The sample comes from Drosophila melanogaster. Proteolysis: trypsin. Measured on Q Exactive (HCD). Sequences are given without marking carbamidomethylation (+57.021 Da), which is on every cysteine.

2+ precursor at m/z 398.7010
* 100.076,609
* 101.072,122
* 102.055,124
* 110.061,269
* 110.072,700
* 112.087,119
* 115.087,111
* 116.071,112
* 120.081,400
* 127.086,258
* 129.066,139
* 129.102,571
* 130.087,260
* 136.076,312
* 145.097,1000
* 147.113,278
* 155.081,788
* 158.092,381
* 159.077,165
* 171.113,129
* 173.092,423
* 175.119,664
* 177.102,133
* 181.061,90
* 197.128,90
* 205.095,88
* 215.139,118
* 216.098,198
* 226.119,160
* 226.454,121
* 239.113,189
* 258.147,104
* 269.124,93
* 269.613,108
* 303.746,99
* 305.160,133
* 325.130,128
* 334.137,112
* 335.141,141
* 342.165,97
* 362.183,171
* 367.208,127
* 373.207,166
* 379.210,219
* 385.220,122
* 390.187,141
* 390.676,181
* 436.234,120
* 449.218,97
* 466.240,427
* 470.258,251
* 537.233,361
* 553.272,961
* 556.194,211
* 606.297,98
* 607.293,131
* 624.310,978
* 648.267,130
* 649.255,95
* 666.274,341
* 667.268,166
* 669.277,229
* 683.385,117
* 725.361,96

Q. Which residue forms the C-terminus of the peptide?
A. R = arginine.

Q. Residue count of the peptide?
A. A total of 8 residues.

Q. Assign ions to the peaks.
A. 112.087 R-NH3 immonium | 120.081 F immonium | 145.097 a2 | 155.081 b2-H2O | 158.092 y1-NH3 | 159.077 int(AS) | 173.092 b2 | 175.119 y1 | 177.102 int(GF-CO) | 205.095 int(GF) | 226.119 b3-H2O | 305.160 y2-NH3 | 362.183 y3-NH3 | 379.210 y3 | 390.187 prec-NH3++ | 449.218 y4-NH3 | 466.240 y4 | 553.272 y5 | 606.297 y6-H2O | 624.310 y6 | 725.361 y7

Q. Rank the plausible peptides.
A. ATASSGFR (0.99)